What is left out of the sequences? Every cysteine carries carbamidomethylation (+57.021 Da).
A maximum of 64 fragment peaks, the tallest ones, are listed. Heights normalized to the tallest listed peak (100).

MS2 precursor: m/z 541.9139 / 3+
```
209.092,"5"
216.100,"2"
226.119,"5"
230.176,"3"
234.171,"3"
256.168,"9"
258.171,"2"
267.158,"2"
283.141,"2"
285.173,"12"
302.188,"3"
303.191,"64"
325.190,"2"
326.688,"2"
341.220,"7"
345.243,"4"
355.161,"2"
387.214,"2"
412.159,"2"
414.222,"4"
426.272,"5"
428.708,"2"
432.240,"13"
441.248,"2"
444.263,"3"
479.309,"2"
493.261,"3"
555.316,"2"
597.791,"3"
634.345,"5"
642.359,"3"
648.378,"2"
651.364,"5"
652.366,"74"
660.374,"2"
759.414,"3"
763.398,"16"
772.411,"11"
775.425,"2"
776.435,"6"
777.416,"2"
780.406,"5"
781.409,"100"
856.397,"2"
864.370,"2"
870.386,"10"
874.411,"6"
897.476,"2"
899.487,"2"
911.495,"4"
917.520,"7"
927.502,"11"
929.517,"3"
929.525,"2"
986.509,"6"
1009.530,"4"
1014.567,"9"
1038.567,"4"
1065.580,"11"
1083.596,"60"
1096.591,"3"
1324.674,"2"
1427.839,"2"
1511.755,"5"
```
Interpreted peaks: 341.220 = y3 +PPK; 870.386 = y7; 597.791 = y10(2+) +PQV; 772.411 = y7-98; 1096.591 = y10-98; 1324.674 = y14-98; 412.159 = b7-18
Best match: GSGGGGGPQVPHQS(ph)PPK [high]
Modifications: phosphorylation on S14 | Elemental formula: C65H103N22O25P | Calculated monoisotopic mass: 1622.7202 Da | Intensity explained: 7% | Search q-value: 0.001 | From protein: Protein FAM53C (FAM53C, Q9NYF3) | Position in protein: 149-165 | Observed mass: 1622.720 Da

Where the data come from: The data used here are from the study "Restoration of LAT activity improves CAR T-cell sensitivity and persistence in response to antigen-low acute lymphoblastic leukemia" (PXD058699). The sample analysed here came from Homo sapiens. Proteolysis was carried out with trypsin. Instrument of acquisition: Q Exactive HF-X. Fragment m/z values are singly charged equivalents where a charge could be assigned, and as recorded otherwise.